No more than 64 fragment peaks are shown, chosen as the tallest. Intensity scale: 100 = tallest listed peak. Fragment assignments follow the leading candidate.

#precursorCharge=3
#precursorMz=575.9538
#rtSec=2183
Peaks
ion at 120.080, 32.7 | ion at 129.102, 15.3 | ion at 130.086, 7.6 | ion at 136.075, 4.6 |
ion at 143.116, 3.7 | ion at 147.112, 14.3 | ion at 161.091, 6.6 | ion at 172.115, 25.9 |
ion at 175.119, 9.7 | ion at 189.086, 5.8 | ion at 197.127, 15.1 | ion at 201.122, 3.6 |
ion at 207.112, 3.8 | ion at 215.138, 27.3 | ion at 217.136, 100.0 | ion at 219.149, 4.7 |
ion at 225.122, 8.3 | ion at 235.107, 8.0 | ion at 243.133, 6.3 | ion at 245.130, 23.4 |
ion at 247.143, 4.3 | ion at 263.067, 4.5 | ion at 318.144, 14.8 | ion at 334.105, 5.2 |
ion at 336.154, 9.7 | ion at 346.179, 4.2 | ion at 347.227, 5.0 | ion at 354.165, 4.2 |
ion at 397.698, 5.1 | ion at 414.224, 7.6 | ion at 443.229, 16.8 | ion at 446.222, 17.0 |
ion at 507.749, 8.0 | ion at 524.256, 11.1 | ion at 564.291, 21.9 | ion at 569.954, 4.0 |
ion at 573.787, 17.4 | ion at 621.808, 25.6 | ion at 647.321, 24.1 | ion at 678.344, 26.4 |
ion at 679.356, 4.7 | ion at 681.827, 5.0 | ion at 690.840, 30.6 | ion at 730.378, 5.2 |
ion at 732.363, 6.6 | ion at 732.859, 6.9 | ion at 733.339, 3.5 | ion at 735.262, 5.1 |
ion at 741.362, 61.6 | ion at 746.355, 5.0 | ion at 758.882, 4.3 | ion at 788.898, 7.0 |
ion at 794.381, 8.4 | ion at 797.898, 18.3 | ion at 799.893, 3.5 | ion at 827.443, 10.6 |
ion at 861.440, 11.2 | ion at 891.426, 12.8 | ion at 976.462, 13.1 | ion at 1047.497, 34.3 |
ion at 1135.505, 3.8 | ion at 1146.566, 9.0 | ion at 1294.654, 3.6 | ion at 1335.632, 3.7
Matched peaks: 147.112 = y1, 347.227 = y3, 861.440 = y7, 976.462 = y8, 1047.497 = y9, 524.256 = y9^2, 1146.566 = y10, 573.787 = y10^2, 647.321 = y11^2, 690.840 = y12^2, 741.362 = y13^2, 797.898 = y14^2, 245.130 = b2, 346.179 = b3, 679.356 = b6, 129.102 = y1-18, 130.086 = y1-17, 730.378 = y6-17, 681.827 = y12-18^2, 732.859 = y13-17^2, 788.898 = y14-18^2, 732.363 = b7-18, 217.136 = a2, 569.954 = prec-18^3, 161.091 = internal-TS-28, 189.086 = internal-TS, 197.127 = internal-LT-18, 201.122 = internal-SL, 207.112 = internal-SF-28, 215.138 = internal-LT, 219.149 = internal-FV-28, 235.107 = internal-SF, 247.143 = internal-FV, 318.144 = internal-TSF-18, 336.154 = internal-TSF, 120.080 = imm F
Likeliest peptide: MLTSFVADNERDSLK (99%)
Formula: C73H120N20O26S; Theoretical neutral mass: 1724.8403 Da; Mass error: -0.4 ppm; Matched intensity: 68%; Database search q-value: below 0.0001; Observed mass: 1724.840 Da; Order not fixed by the main ion series: N9-D12, S13-L14

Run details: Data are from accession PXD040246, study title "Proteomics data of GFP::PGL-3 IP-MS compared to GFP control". Sampled organism(s): Caenorhabditis elegans. Sample details: material: embryos; treatment: heat stress (26 °C); extract: GFP-Trap immunoprecipitation. The digest was prepared with trypsin. Instrument: Orbitrap Exploris 480, HCD.